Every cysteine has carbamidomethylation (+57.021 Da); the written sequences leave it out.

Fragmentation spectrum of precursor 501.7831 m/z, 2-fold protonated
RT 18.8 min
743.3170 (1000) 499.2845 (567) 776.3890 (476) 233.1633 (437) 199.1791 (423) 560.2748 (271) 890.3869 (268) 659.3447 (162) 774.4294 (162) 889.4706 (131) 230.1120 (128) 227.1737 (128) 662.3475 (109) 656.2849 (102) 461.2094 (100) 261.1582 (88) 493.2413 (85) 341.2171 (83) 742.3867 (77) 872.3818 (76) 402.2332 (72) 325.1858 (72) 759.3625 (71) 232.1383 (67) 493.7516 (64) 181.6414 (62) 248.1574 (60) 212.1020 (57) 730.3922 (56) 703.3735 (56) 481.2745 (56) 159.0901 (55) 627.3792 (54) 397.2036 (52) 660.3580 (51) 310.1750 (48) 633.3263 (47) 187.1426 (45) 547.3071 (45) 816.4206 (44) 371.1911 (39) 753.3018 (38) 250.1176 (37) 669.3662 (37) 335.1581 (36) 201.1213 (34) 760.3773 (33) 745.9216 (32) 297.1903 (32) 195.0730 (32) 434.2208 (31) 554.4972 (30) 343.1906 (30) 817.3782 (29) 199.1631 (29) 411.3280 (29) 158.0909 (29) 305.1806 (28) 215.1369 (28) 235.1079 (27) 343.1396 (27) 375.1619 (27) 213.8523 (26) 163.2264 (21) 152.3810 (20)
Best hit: IINYPPGTK 99%
Modified residues: none
Calculated monoisotopic mass: 1001.5546 Da
Explained intensity: 33%
Bonds covered: 7 of 8
Protein match: Phosphatidylinositol 3-kinase VPS34 (VPS34, P22543)
Residues: 310-318
Organism: Saccharomyces cerevisiae
Neutral mass: 1001.552 Da
Order taken from the database: T8-K9
Peak assignments: a2 at 199.1791 | b2 at 227.1737 | y2 at 248.1574 | y3 at 305.1806 | b3 at 341.2171 | int NYP at 375.1619 | y4 at 402.2332 | y5-H2O at 481.2745 | y5 at 499.2845 | y6 at 662.3475 | y7-NH3 at 759.3625 | y7 at 776.3890 | y8 at 889.4706
Likely also present: LFSGSDSYK [z=2] - b2 at 261.1582 | y2 at 310.1750 | y3 at 397.2036 | y6 at 656.2849 | y7 at 743.3170 | y8 at 890.3869

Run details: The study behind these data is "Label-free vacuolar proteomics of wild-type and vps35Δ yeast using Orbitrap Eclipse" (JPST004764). The sample under study is from Saccharomyces cerevisiae. Proteins were subjected to digestion with trypsin. Fragmentation: HCD; instrument: Orbitrap Eclipse.